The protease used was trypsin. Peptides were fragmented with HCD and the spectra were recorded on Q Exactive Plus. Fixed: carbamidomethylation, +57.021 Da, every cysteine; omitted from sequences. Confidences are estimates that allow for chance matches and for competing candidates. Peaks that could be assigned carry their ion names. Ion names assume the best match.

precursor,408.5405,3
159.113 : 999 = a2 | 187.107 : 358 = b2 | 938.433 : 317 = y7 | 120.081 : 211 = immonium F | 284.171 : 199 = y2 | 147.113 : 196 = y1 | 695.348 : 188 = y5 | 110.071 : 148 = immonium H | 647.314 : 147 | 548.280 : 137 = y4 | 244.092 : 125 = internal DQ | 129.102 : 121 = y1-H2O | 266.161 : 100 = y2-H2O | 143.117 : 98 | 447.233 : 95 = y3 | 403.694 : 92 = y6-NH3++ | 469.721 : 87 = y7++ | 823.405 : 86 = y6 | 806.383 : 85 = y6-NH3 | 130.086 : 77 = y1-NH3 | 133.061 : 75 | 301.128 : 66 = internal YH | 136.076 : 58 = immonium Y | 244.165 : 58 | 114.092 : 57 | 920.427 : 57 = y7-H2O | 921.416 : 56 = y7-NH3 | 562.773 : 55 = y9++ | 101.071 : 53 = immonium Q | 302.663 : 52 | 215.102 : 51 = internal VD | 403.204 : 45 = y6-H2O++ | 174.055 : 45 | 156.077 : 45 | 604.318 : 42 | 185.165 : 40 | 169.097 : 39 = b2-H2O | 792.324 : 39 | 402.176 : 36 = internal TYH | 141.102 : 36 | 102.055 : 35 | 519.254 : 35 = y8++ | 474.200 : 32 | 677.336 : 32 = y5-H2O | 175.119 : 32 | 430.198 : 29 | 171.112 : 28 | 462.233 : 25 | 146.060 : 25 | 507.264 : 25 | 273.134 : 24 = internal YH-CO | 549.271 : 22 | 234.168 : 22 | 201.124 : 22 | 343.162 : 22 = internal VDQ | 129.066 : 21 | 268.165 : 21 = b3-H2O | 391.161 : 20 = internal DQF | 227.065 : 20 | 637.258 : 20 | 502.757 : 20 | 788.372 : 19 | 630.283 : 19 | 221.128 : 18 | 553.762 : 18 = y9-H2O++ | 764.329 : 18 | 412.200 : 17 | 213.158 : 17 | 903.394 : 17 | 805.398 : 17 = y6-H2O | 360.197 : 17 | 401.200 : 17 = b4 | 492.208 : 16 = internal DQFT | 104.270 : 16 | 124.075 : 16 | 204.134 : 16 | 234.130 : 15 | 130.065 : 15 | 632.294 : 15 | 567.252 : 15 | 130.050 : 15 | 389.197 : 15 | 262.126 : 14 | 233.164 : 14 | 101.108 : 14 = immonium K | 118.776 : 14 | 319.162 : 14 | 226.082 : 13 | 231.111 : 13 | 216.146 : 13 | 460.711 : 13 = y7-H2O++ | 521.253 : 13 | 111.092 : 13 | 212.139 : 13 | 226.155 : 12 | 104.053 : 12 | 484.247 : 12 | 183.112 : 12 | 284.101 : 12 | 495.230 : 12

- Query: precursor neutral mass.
  1222.600 Da, obtained as 3 × (m/z − 1.00728).

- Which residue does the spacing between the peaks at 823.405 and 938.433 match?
  The step is 115.028; aspartate (D) has residue mass 115.027 and matches it.

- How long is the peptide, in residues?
  It has 10 residues.

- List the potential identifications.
  VSVDQFTYHK [0.99]

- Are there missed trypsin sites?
  Count: 0.